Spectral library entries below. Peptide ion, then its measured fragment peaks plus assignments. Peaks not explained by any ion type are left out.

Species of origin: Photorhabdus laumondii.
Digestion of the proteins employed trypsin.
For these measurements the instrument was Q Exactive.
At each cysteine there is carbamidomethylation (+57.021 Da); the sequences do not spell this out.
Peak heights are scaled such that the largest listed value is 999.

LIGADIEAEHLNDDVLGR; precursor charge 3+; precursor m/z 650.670
171.113	51	internal-IG
175.119	51	y1
199.181	978	a2
201.124	45	internal-DI-CO
227.176	200	b2
229.119	26	internal-DI
232.140	68	y2
242.149	17	internal-IGA
243.134	25	internal-IE
244.093	142	internal-GAD
284.197	85	b3
345.225	55	y3
357.177	76	internal-IGAD
429.199	19	internal-ADIE
444.172	21	internal-NDDV
444.293	139	y4
519.770	135	y9++
559.320	116	y5
575.287	19	y10-H2O++
584.290	21	y10++
584.793	22	y10++ isotope
619.809	103	y11++
674.345	45	y6
675.329	66	y12-H2O++
684.331	105	y12++
732.364	18	y13-NH3++
740.874	146	y13++
788.391	208	y7
789.874	21	y14-NH3++
798.387	160	y14++
833.907	70	y15++
853.410	51	y16-H2O++
853.908	99	y16-NH3++
862.417	999	y16++
901.475	222	y8
918.961	91	y17++
1038.534	281	y9
1149.566	21	y10-H2O
1167.572	132	y10
1238.613	155	y11
1349.639	22	y12-H2O
1367.655	107	y12
Assignment confidence: 99%